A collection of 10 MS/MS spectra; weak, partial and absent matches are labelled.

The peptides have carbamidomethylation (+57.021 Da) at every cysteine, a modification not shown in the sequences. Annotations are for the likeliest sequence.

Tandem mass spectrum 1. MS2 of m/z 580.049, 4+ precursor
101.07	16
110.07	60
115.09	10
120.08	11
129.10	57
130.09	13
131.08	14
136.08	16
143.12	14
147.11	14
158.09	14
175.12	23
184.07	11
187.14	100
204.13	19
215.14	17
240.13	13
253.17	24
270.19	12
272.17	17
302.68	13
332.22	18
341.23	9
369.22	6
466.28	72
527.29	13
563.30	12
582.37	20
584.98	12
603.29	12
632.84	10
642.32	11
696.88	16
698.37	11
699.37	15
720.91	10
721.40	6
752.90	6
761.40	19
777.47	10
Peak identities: no assignments
Proposed peptides: unknown

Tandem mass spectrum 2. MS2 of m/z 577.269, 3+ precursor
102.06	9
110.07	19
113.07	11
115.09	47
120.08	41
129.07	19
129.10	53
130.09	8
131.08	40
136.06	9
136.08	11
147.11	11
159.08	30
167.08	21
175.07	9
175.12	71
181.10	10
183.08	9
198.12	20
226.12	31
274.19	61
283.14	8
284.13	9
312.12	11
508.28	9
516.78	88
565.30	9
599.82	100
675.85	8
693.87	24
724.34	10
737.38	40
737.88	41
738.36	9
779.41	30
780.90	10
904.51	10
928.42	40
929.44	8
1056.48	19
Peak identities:
y1 +R	175.12
y7	779.41
y9(2+) +PR	516.78
b2 +AS	159.08
y11-H3PO4(2+)	599.82
y13-H3PO4(2+)	693.87
y14-H3PO4(2+)	737.38
y15-H3PO4(2+)	780.90
a2	131.08
int. SS	175.07
immonium F	120.08
y14-H3PO4(2+)+i	737.88
Proposed peptides:
  ASSSTPS[Phospho]PRPSSVFSR, 95%
Mods: phosphorylation on S7; Residues the ladder does not order: A1-S2, S3-S7, P8-R9, P10-S15

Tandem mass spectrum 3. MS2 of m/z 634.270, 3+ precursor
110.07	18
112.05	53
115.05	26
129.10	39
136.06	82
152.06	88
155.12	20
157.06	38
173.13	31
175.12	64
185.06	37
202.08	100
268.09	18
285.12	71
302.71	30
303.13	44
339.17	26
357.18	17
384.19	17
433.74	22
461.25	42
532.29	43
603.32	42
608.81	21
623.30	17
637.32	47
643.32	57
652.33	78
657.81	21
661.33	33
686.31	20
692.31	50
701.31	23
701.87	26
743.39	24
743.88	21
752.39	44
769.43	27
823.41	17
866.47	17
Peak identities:
y1 +R	175.12
y4 +SAQ	461.25
y5 +A	532.29
y6 +A	603.32
y8 +GY	823.41
y11(2+) +VRS[Phospho]	623.30
b2 +SN	202.08
b3 +T	303.13
y12-H3PO4(2+)	657.81
y13-H3PO4(2+)	701.31
b2-NH3	185.06
b3-H2O	285.12
b4-H2O	384.19
Proposed peptides:
  SNTVSS[Phospho]VRS[Phospho]GYAASAQR, 85%
  SNTVS[Phospho]SVRS[Phospho]GYAASAQR, 5%
Mods: phosphorylation on S6 and phosphorylation on S9; Residues the ladder does not order: S1-N2, V4-S6, V7-S9, G10-Y11, S14-Q16

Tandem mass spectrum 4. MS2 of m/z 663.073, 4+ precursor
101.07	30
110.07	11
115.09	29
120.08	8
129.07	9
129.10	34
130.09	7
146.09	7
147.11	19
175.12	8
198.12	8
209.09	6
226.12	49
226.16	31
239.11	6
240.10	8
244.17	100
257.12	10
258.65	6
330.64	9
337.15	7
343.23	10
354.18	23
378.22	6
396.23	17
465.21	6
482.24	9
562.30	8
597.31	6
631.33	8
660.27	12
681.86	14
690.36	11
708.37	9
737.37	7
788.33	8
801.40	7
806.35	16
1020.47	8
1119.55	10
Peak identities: no assignments
Proposed peptides: not identified

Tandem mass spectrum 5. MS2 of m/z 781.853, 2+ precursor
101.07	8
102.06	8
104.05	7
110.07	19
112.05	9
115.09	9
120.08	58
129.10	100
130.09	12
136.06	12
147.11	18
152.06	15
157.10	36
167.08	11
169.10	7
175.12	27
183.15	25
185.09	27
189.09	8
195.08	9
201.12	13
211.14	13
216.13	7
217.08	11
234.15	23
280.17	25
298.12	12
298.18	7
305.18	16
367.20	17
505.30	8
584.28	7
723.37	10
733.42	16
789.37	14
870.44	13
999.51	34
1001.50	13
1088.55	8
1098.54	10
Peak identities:
y1 +K	147.11
y2 +S	234.15
y3 +A	305.18
y5 +SL	505.30
y7 +SM	723.37
y8 +F	870.44
y10 +PM	1098.54
b2 +SP	185.09
b3 +L	298.18
y1-H2O	129.10
y1-NH3	130.09
y2-H2O	216.13
y11-H3PO4(2+)	584.28
b2-H2O	167.08
b3-H2O	280.17
b4-H3PO4	367.20
a2	157.10
int. PL-CO	183.15
int. SL	201.12
int. PL	211.14
immonium M	104.05
immonium F	120.08
Proposed peptides:
  SPLS[Phospho]PMFSMSLASK, 98%
Mods: phosphorylation on S4; Residues the ladder does not order: S1-P2, P5-M6, S8-M9, S10-L11

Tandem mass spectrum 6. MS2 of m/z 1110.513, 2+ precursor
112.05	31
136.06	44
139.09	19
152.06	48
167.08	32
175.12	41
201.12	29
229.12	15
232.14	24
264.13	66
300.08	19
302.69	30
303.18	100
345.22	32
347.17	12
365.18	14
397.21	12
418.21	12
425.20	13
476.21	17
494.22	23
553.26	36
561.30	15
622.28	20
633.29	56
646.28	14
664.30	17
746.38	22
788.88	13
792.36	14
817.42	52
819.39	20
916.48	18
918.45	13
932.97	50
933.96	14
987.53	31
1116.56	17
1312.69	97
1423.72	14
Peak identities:
y1 +R	175.12
y2 +Q	303.18
y3 +D	418.21
y5 +SQ	633.29
y6 +I	746.38
y7 +A	817.42
y8 +V	916.48
y9 +A	987.53
y10 +E	1116.56
y12 +PV	1312.69
y17(2+)	932.97
y13-NH3	1423.72
b6-H3PO4	553.26
int. IS	201.12
int. VE	229.12
int. PVEA	397.21
int. PPTE	425.20
Proposed peptides:
  TSS[Phospho]PPTEQPVEAVAISQDQR, 60%
  T[Phospho]SSPPTEQPVEAVAISQDQR, 20%
  TS[Phospho]SPPTEQPVEAVAISQDQR, 15%

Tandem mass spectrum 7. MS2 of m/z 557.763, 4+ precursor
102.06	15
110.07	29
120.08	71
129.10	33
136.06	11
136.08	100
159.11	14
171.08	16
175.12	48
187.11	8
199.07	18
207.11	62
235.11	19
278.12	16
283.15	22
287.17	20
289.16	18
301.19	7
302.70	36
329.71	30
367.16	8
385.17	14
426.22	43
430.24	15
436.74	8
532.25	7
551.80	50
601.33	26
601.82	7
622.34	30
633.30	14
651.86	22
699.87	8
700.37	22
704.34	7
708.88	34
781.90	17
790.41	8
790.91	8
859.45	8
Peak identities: no assignments
Proposed peptides: no reliable match

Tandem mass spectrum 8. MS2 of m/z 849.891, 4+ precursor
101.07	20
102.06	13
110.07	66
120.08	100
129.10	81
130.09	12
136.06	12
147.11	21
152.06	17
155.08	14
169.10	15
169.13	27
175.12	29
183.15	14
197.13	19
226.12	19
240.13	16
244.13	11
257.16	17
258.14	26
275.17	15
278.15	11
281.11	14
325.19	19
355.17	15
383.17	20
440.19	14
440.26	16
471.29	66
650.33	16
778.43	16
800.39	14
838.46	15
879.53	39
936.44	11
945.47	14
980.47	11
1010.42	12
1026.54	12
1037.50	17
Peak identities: no assignments
Proposed peptides: no confident match

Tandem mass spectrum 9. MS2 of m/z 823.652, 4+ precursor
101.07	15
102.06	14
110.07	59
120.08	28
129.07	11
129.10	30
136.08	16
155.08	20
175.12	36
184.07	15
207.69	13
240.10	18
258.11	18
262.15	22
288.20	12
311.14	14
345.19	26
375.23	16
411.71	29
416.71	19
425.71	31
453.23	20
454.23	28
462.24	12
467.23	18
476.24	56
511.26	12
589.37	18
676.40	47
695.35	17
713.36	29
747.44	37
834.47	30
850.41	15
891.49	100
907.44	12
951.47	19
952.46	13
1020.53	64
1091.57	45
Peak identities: no assignments
Proposed peptides: no reliable match

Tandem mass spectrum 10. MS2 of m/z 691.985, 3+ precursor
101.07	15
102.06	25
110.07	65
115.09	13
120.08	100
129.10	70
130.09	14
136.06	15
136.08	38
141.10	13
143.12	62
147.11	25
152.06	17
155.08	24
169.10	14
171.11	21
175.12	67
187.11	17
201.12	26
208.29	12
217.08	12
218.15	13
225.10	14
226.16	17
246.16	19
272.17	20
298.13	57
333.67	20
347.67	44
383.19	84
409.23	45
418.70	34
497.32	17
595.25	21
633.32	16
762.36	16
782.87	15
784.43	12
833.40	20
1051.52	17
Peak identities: no assignments
Proposed peptides: no peptide assigned

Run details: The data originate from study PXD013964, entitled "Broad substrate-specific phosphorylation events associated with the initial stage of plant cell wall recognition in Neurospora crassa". The sample was taken from Neurospora crassa. Acquisition instrument: Q Exactive.